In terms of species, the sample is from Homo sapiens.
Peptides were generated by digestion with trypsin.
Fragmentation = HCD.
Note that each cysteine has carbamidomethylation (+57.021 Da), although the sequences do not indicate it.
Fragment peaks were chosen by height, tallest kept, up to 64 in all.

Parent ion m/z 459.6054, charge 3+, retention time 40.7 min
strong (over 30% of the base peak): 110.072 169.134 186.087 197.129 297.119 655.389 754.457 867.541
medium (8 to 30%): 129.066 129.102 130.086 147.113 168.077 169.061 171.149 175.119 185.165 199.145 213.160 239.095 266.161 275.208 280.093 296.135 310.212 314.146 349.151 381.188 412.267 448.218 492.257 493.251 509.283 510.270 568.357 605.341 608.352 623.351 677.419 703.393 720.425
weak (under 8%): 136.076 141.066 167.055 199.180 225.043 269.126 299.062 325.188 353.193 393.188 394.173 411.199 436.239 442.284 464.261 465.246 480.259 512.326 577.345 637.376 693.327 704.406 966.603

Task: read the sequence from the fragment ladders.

The precursor m/z of 459.6054 at charge 3+ translates to a neutral mass of 1375.794 Da.

y series, C-terminal residue first, counted from water plus a proton (19.018):
y1 147.113: +128.095 = K
y2 275.208: +128.095 = K
y3 412.267: +137.059 = H
y 568.357: +156.090 = possibly R, or G + V (order not shown)
y 655.389: +87.032 = S
y 754.457: +99.068 = V
y 867.541: +113.084 = L/I
y 966.603: +99.062 = V
Remaining mass between the last y ion and MH+: 410.20 = an unresolved gap

For the b series, read from the N-terminus and start from a proton (1.007):
b2 186.087: +185.080 = possibly A + N, or G + Q (order not shown)
b3 314.146: +128.059 = Q
b4 411.199: +97.053 = P
b5 510.270: +99.071 = V
b6 623.351: +113.081 = L/I

These singly charged ions give only part of the sequence: <gap 185.080>QPVLVS<gap 156.090>HKK. Read L as L or I.

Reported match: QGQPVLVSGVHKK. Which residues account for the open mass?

Gap 185.080 -> QG (185.080)
Gap 156.090 -> GV (156.090)
Total: 1375.794 Da calculated, 1375.794 Da from the precursor.

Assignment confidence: 99%
Interpreted peaks: 655.39 (y6), 169.13 (int. PV-CO), 754.46 (y7), 867.54 (y8), 297.12 (b3-NH3), 197.13 (int. PV), 186.09 (b2), 110.07 (immonium H), 492.26 (b5-H2O), 266.16 (int. HK), 169.06 (b2-NH3), 129.10 (y1-H2O), 605.34 (b6-H2O), 296.14 (b3-H2O), 185.17 (int. VL-CO), 412.27 (y3), 568.36 (y5), 314.15 (b3), 310.21 (int. PVL), 381.19 (int. SGVH), 510.27 (b5), 147.11 (y1), 213.16 (int. VL), 623.35 (b6), 275.21 (y2), 130.09 (y1-NH3), 168.08 (b2-H2O), 394.17 (b4-NH3), 966.60 (y9), 393.19 (b4-H2O), 637.38 (y6-H2O), 704.41 (b7-H2O), 411.20 (b4), 325.19 (int. QPV)